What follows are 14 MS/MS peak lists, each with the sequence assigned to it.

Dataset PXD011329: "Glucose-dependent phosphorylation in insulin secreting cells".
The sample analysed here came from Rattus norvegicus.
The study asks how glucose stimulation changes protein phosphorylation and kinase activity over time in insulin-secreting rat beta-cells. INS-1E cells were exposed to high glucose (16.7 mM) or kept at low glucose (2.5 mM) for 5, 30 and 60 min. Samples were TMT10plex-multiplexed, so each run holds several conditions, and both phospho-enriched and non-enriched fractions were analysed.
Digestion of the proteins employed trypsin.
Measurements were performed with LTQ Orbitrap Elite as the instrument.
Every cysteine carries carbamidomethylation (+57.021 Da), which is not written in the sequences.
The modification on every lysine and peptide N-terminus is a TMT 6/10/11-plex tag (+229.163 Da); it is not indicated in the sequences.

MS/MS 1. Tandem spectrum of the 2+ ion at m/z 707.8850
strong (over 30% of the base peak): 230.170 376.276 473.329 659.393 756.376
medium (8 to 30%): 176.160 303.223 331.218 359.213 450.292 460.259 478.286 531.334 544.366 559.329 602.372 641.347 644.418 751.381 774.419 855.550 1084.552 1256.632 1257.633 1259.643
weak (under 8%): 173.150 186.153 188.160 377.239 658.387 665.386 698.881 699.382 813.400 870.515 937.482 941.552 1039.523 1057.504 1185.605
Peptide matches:
1) TFYDGPEK (98%)
Calculated monoisotopic mass: 1413.7546 Da; Intensity explained: 57%; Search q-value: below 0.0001; Protein: NADH dehydrogenase [ubiquinone] 1 beta subcomplex subunit 5, mitochondrial (Ndufb5, D4A565)
Peak assignments: y(1) = 376.276, y(3) = 602.372, y(4) = 659.393, y(5) = 774.419, y(6) = 937.482, y(7) = 1084.552, b(1) = 331.218, b(2) = 478.286, b(3) = 641.347, b(4) = 756.376, b(5) = 813.400, a(1) = 303.223, a(2) = 450.292, prec-H2O(2+) = 698.881, whole tag = 230.170, prec-H2O(2+) 13C = 699.382

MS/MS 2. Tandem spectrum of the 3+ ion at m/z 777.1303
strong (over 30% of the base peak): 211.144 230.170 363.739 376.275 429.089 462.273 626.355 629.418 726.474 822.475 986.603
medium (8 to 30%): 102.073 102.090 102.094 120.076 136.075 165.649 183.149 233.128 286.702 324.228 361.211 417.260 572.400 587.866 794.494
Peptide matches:
1) MPPAPVPTPLLPYPGPVK (90%)
Calculated monoisotopic mass: 2328.3685 Da; Intensity explained: 73%; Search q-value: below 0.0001
Peak assignments: y(1) = 376.275, y(3) = 572.400, y(3)(2+) = 286.702, y(4) = 629.418, y(5) = 726.474, y(5)(2+) = 363.739, b(1) = 361.211, b(4) = 626.355, b(6) = 822.475, internal-PL-CO = 183.149, internal-PL = 211.144, internal-PLL = 324.228, internal-PPAPV = 462.273, Imm-Y = 136.075, whole tag = 230.170

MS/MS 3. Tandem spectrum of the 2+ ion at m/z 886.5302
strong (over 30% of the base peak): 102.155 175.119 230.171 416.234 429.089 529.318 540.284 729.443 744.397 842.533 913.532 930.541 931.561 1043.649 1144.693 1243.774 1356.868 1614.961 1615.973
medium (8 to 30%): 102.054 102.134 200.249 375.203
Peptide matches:
1) ADLVTLPPYVTVVR (90%)
Calculated monoisotopic mass: 1771.0447 Da; Intensity explained: 35%; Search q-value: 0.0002; Protein: Leucine rich repeat containing 47 (Lrrc47, F1LT49)
Peak assignments: y(1) = 175.119, y(8) = 930.541, b(2) = 416.234, b(3) = 529.318, whole tag = 230.171

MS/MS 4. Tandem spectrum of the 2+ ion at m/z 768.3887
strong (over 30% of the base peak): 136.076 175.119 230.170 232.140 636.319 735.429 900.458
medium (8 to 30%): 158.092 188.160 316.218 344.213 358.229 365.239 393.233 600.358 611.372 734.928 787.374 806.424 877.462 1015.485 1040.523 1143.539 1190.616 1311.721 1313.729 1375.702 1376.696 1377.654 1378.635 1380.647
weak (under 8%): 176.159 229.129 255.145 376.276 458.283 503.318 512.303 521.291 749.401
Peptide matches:
1) YQDLGAYYSAR (99%)
Calculated monoisotopic mass: 1534.7619 Da; Intensity explained: 55%; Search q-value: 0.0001; Protein: NADH dehydrogenase [ubiquinone] 1 beta subcomplex subunit 10 (Ndufb10, A6HCX0)
Peak assignments: y(1) = 175.119, y(7) = 787.374, y(8) = 900.458, y(9) = 1015.485, y(10) = 1143.539, b(1) = 393.233, b(2) = 521.291, b(3) = 636.319, b(4) = 749.401, b(5) = 806.424, b(6) = 877.462, b(7) = 1040.523, y(1)-NH3 = 158.092, y(2)-NH3 = 229.129, a(1) = 365.239, Imm-Y = 136.076, whole tag = 230.170

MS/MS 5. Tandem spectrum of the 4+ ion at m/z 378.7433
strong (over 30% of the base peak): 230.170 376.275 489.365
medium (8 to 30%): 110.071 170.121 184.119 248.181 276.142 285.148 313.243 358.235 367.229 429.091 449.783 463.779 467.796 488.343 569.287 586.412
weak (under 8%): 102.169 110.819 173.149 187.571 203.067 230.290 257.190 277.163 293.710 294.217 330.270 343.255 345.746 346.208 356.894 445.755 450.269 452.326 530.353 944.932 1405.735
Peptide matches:
1) HSDKPLK (99%)
Calculated monoisotopic mass: 1510.9440 Da; Intensity explained: 61%; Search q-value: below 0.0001; Protein: Tyrosine-protein kinase BAZ1B (Baz1b, A6J0E2)
Peak assignments: y(1) = 376.275, y(2) = 489.365, y(3) = 586.412, y(3)(2+) = 293.710, b(1) = 367.229, b(1)(2+) = 184.119, b(3) = 569.287, b(3)(2+) = 285.148, b(4)(2+) = 463.779, b(3)-H2O(2+) = 276.142, internal-SD = 203.067, Imm-H = 110.071, whole tag = 230.170

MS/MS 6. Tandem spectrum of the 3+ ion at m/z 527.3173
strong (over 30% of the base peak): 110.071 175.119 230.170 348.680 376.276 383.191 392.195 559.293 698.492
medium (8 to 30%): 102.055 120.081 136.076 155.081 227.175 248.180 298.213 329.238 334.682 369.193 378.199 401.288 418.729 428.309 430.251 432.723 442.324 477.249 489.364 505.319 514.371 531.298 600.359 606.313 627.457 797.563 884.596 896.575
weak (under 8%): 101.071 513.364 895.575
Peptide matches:
1) AEEHSVAILLLR (99%)
Calculated monoisotopic mass: 1578.9296 Da; Intensity explained: 70%; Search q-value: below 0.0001; Protein: NudC domain-containing protein 1 (Nudcd1, A0A9K3Y8F7)
Peak assignments: y(1) = 175.119, y(3) = 401.288, y(4) = 514.371, y(5) = 627.457, y(6) = 698.492, y(7) = 797.563, y(8) = 884.596, b(2) = 430.251, b(3) = 559.293, b(4)(2+) = 348.680, b(5)(2+) = 392.195, b(7)(2+) = 477.249, b(5)-H2O(2+) = 383.191, b(6)-H2O(2+) = 432.723, a(3) = 531.298, internal-IL = 227.175, internal-AIL = 298.213, Imm-E = 102.055, Imm-H = 110.071, whole tag = 230.170

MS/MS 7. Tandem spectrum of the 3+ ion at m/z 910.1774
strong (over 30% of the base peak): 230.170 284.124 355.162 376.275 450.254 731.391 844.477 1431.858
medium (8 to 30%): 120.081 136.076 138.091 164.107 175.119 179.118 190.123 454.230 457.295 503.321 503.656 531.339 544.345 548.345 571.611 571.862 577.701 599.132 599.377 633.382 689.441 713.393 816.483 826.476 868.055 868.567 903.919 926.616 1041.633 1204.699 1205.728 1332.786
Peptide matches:
1) GYPPSIPADAVVQYDVELIALIR (90%)
Calculated monoisotopic mass: 2727.5050 Da; Intensity explained: 53%; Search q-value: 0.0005; Protein: peptidylprolyl isomerase (Fkbp11, A6KCA2)
Peak assignments: y(1) = 175.119, y(8) = 926.616, y(9) = 1041.633, y(10) = 1204.699, b(2) = 450.254, b(5) = 731.391, b(6) = 844.477, b(6)-H2O = 826.476, a(6) = 816.483, internal-PAD = 284.124, internal-PADA = 355.162, internal-PADAV = 454.230, Imm-Y = 136.076, whole tag = 230.170

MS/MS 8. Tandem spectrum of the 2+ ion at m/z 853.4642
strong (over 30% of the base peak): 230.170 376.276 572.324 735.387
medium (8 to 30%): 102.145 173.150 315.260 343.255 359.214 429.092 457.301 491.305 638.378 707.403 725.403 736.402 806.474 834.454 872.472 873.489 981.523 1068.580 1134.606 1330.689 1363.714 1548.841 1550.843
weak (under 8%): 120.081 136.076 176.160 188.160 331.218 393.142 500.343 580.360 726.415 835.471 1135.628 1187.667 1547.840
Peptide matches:
1) LNDYVFSFDK (99%)
Calculated monoisotopic mass: 1704.9129 Da; Intensity explained: 69%; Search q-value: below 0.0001; Protein: Arginine--tRNA ligase, cytoplasmic (Rars1, P40329)
Peak assignments: y(1) = 376.276, y(2) = 491.305, y(3) = 638.378, y(4) = 725.403, y(5) = 872.472, y(7) = 1134.606, b(1) = 343.255, b(2) = 457.301, b(3) = 572.324, b(4) = 735.387, b(5) = 834.454, b(6) = 981.523, a(1) = 315.260, internal-NDY = 393.142, Imm-F = 120.081, Imm-Y = 136.076, whole tag = 230.170

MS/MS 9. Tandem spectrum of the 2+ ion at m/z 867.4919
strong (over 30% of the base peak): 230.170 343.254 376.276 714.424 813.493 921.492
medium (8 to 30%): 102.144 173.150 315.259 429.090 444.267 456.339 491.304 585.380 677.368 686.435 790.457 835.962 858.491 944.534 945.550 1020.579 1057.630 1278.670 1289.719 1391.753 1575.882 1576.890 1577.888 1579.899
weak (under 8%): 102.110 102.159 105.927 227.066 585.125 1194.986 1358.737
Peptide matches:
1) LIEEVMIGEDK (99%)
Calculated monoisotopic mass: 1732.9687 Da; Intensity explained: 67%; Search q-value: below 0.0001; Protein: T-complex protein 1 subunit beta (Cct2, Q5XIM9)
Peak assignments: y(1) = 376.276, y(2) = 491.304, y(4) = 677.368, y(5) = 790.457, y(6) = 921.492, b(1) = 343.254, b(2) = 456.339, b(3) = 585.380, b(4) = 714.424, b(5) = 813.493, b(6) = 944.534, b(7) = 1057.630, a(1) = 315.259, prec-H2O(2+) = 858.491, whole tag = 230.170

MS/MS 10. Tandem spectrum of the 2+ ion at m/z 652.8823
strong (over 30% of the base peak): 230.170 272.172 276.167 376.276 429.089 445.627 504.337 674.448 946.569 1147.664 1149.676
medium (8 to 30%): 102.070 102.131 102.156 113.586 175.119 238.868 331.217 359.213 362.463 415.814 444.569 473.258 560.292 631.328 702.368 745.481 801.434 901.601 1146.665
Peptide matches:
1) ENSAAVQK (99%)
Calculated monoisotopic mass: 1303.7502 Da; Intensity explained: 44%; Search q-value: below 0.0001
Peak assignments: y(1) = 376.276, y(2) = 504.337, y(4) = 674.448, y(5) = 745.481, y(7) = 946.569, b(1) = 359.213, b(2) = 473.258, b(3) = 560.292, b(4) = 631.328, b(5) = 702.368, b(6) = 801.434, a(1) = 331.217, whole tag = 230.170

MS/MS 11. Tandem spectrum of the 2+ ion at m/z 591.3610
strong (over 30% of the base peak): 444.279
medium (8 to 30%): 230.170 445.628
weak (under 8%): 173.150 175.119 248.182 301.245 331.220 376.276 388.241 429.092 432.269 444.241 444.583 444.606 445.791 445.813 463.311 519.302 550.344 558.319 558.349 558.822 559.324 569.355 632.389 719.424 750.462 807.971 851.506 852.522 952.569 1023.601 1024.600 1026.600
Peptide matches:
1) TTSLSSK (85%)
2) another sequence or form (15%)
Calculated monoisotopic mass: 1180.7069 Da; Intensity explained: 15%; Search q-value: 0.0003; Protein: Exocyst complex component 5 (Exoc5, P97878)
Peak assignments: y(1) = 376.276, y(2) = 463.311, y(3) = 550.344, y(5) = 750.462, y(6) = 851.506, b(1) = 331.220, b(2) = 432.269, b(3) = 519.302, b(4) = 632.389, b(5) = 719.424, whole tag = 230.170

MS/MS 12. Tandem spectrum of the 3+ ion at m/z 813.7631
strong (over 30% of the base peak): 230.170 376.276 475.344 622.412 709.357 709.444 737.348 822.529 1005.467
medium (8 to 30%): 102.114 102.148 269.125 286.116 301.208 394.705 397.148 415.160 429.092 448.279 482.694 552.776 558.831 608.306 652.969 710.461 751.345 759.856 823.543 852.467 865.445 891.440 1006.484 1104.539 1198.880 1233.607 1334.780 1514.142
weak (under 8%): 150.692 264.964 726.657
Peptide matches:
1) AFCEPGNVENNGVLSFVK (99%)
Calculated monoisotopic mass: 2438.2670 Da; Intensity explained: 69%; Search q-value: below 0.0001; Protein: Tyrosine--tRNA ligase, cytoplasmic (Yars1, Q4KM49)
Peak assignments: y(1) = 376.276, y(2) = 475.344, y(3) = 622.412, y(4) = 709.444, y(5) = 822.529, b(1) = 301.208, b(2) = 448.279, b(3) = 608.306, b(4) = 737.348, b(7) = 1005.467, b(8) = 1104.539, a(4) = 709.357, internal-PGN = 269.125, internal-NNG = 286.116, internal-ENNG = 415.160, whole tag = 230.170

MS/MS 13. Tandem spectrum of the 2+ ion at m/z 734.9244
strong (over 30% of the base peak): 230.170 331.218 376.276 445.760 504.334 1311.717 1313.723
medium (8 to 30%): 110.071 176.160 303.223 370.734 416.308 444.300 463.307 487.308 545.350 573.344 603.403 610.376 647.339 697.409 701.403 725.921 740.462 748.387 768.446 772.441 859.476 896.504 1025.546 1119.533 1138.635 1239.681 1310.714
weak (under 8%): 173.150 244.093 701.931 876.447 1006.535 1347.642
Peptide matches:
1) TLEQASFSK (99%)
Calculated monoisotopic mass: 1467.8339 Da; Intensity explained: 55%; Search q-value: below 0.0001; Protein: Methyltransferase like 7A, isoform CRA_a (Mettl7a, A6KCI6)
Peak assignments: y(1) = 376.276, y(2) = 463.307, y(3) = 610.376, y(4) = 697.409, y(5) = 768.446, y(6) = 896.504, y(7) = 1025.546, y(8) = 1138.635, b(1) = 331.218, b(2) = 444.300, b(3) = 573.344, b(4) = 701.403, b(5) = 772.441, b(6) = 859.476, b(7) = 1006.535, a(1) = 303.223, a(2) = 416.308, a(3) = 545.350, prec-H2O(2+) = 725.921, whole tag = 230.170

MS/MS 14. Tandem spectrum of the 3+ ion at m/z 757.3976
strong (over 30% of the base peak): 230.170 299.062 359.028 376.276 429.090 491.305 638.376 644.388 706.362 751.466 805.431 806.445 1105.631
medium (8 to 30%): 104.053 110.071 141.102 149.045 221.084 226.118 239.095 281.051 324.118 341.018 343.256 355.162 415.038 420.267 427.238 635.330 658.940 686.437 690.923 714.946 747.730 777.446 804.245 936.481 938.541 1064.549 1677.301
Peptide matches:
1) EEFAVMQTPAGELFDK (99%)
Calculated monoisotopic mass: 2269.1706 Da; Intensity explained: 50%; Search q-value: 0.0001
Peak assignments: y(1) = 376.276, y(2) = 491.305, y(3) = 638.376, y(4) = 751.466, y(8) = 1105.631, b(3) = 635.330, b(4) = 706.362, b(5) = 805.431, b(6) = 936.481, b(7) = 1064.549, a(5) = 777.446, internal-PAGE = 355.162, Imm-M = 104.053, whole tag = 230.170